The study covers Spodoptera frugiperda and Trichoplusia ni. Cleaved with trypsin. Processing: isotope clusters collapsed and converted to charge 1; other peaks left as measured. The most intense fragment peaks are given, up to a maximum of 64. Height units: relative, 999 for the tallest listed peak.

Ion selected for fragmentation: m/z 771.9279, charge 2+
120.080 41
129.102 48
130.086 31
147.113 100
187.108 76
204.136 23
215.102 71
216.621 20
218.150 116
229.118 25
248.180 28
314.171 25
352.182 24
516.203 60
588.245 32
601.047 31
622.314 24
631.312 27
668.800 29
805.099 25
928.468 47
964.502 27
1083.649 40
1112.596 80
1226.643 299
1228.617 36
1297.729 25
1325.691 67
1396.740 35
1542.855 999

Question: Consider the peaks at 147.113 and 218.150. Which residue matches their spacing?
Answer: Spacing 71.037 -> alanine (A), residue mass 71.037.

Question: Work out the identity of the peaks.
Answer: 147.113: y1, 218.150: y2, 215.102: b2, 314.171: b3, 928.468: b8, 1112.596: b10, 1226.643: b11, 1325.691: b12, 1396.740: b13, 129.102: y1-H2O, 130.086: y1-NH3, 187.108: a2, 1542.855: precursor

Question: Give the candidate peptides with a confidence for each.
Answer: DVVETLRDIANVAK - 0.99

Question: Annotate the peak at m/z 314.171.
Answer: The peak at m/z 314.171 is the ion b3, which here means the first 3 residues (DVV), charge 1+.

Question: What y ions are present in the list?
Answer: y1 and y2.

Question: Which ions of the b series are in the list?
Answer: b2, b3, b8, b10, b11, b12 and b13.

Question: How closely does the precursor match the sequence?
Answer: Referenced to the computed m/z of 771.9279, the error is 0.0 ppm.